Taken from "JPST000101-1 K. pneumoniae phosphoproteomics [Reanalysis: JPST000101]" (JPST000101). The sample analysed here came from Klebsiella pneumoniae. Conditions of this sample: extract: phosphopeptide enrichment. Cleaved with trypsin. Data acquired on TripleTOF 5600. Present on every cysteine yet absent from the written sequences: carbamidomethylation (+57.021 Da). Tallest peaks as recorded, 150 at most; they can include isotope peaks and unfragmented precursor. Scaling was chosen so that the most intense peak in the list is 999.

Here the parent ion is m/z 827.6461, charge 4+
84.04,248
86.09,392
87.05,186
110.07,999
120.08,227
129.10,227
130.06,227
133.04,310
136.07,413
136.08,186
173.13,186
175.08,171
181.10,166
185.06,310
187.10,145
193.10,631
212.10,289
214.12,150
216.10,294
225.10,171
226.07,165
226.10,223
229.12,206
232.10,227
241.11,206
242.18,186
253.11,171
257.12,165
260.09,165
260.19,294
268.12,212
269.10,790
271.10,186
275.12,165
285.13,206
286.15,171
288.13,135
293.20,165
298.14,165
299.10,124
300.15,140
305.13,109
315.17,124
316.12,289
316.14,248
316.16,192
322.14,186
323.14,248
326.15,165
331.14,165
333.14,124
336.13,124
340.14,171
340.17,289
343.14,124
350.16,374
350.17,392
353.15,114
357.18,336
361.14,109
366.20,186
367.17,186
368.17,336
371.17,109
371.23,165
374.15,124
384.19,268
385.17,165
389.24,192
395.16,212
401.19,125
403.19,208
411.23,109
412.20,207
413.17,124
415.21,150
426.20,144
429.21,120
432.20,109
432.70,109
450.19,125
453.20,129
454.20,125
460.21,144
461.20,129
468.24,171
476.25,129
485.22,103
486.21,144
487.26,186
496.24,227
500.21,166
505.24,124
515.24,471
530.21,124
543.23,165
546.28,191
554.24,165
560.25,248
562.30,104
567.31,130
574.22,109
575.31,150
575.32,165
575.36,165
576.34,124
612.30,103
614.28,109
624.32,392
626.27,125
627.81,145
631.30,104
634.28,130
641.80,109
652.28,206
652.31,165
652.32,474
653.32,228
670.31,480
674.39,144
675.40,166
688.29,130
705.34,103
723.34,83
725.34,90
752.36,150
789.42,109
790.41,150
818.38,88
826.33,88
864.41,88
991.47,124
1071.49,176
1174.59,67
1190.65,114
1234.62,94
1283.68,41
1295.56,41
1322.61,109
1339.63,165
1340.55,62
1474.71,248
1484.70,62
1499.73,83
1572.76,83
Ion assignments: 260.19 y2, 389.24 y3, 575.32 y4, 674.39 y5, 789.42 y6, 269.10 b2, 368.17 b3, 515.24 b4, 652.31 b5, 432.20 b7(2+), 991.47 b8, 496.24 b8(2+), 560.25 b9(2+), 641.80 b10(2+), 1339.63 b11, 670.31 b11(2+), 371.23 y3-18, 350.16 b3-18, 634.28 b5-18, 241.11 a2, 315.17 int. LNS, 371.17 int. NQQ, 374.15 int. CVN, 429.21 int. WEL, 136.08 immonium Y
Shortlist:
1. HMVFHPNQQYGYCVNELNSSIDVWELK (confidence 90%)
Modified residues: only the fixed ones
Monoisotopic mass: 3306.5227 Da
Mass error: +9.9 ppm
Matched intensity: 21%
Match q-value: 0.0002
Taxon: Klebsiella pneumoniae
Neutral mass: 3306.555 Da
Order taken from the database: H1-M2, P6-N7, Y12-I21, L26-K27